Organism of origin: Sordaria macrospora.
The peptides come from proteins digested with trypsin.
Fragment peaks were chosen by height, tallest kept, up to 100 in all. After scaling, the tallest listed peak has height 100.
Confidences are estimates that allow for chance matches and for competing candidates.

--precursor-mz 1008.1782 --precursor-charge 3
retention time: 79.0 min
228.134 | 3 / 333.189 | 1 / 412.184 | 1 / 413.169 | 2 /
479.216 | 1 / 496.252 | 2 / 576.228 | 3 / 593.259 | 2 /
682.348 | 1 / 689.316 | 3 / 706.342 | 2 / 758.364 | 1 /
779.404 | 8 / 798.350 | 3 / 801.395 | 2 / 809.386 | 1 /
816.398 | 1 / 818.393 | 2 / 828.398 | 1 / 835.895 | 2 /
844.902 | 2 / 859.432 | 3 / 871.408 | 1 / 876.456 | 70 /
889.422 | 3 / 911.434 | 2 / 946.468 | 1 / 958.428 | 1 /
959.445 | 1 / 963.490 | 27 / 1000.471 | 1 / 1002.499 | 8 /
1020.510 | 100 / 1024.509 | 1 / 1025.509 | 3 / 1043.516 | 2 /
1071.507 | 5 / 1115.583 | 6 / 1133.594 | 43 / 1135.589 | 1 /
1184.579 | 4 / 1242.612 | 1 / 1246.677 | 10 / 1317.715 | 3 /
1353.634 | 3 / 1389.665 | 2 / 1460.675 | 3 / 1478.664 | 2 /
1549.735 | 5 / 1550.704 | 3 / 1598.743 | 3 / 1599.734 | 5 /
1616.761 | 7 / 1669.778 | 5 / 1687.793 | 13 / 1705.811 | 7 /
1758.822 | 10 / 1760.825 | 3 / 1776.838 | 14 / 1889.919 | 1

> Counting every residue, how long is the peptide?
Residues: 28.

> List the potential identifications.
QVSDYILSHPTEYTAAILGSPPSVYASR
How sure: 0.99

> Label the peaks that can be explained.
y3 (333.189); y4 (496.252); y6 (682.348); y7 (779.404); y8 (876.456); y9 (963.490); y10 (1020.510); y11 (1133.594); y12 (1246.677); y13 (1317.715); b2 (228.134); b5 (593.259); b6 (706.342); b9 (1043.516); b15 (1705.811); b16 (1776.838); b17 (1889.919); y8-NH3 (859.432); y9-NH3 (946.468); y11-H2O (1115.583); b4-H2O (412.184); b4-NH3 (413.169); b5-NH3 (576.228); b6-NH3 (689.316); b8-NH3 (889.422); b9-H2O (1025.509); b12-NH3 (1353.634); b13-H2O^2 (758.364); b14-H2O (1616.761); b14-NH3^2 (809.386); b15-H2O (1687.793); b15-NH3^2 (844.902); b16-H2O (1758.822); precursor-NH3^3 (1002.499); internal SDYI (479.216)

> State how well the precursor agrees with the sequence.
We calculate m/z 1008.1767, so the error is +1.5 ppm.

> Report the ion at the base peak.
The ion y10 accounts for m/z 1020.510: the last 10 residues (GSPPSVYASR), charge 1+.